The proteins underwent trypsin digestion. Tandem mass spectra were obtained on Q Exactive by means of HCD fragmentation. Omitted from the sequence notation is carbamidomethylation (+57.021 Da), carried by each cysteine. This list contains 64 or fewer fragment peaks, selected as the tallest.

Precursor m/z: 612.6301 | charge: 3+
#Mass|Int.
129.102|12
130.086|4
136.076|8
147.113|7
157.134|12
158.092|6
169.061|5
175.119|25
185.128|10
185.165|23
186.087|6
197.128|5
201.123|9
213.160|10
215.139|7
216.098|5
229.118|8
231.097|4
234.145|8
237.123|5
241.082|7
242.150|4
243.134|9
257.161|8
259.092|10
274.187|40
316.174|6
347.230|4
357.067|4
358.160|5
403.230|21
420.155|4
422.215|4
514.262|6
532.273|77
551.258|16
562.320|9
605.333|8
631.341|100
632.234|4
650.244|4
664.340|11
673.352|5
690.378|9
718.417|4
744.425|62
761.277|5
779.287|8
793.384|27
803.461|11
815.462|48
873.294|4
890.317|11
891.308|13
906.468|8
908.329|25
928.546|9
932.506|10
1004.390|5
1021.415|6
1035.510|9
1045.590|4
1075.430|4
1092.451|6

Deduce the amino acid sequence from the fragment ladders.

Precursor neutral mass is 1834.868 Da (m/z 612.6301, charge state 3+).

y ions in order from the C-terminus, measured from water plus a proton (19.018):
y1 175.119: +156.101 = R
y2 274.187: +99.068 = V
y3 403.230: +129.043 = E
y4 532.273: +129.043 = E
y5 631.341: +99.068 = V
y6 744.425: +113.084 = L/I
y7 815.462: +71.037 = A
y8 928.546: +113.084 = L/I
From the last y ion to the intact peptide (MH+): 907.33 = a gap, not read here

b series, reading in from the N-terminus, initial value a proton (1.007):
b2 186.087: +185.080 = possibly A + N, or G + Q
b4 420.155: +234.068 = possibly M(+15.99) + S
b6 650.244: +230.089 = possibly E + T, or M + V
b7 779.287: +129.043 = E
b8 908.329: +129.042 = E
b9 1021.415: +113.086 = L/I
b10 1092.451: +71.036 = A

Partial sequence: {185.080}{234.068}{230.089}EELALVEEVR. L is written for L/I.

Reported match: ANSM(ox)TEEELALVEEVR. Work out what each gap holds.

185.080: AN, 185.080 by calculation
234.068: SM(ox), 234.067 by calculation
230.089: TE, 230.090 by calculation
Calculated mass 1834.862 Da; observed 1834.868 Da.

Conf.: 0.99
Matched peaks:
y5	631.341
y4	532.273
y6	744.425
y7	815.462
y2	274.187
b8	908.329
y1	175.119
internal LV-CO	185.165
y3	403.230
b8-NH3	891.308
internal LA-CO	157.134
b8-H2O	890.317
internal LV	213.160
internal LA	185.128
internal EE	259.092
internal EL	243.134
internal VE-CO	201.123
y8	928.546
internal VE	229.118
y2-NH3	257.161
b7	779.287
internal EL-CO	215.139
internal EE-H2O	241.082
b2	186.087
b9	1021.415
b10	1092.451
a2	158.092
y5^2	316.174
y4-H2O	514.262
b2-NH3	169.061
b9-NH3	1004.390
internal VEE	358.160
b7-H2O	761.277
b10-NH3	1075.430
b6	650.244
b6-H2O	632.234
b4	420.155
internal TE	231.097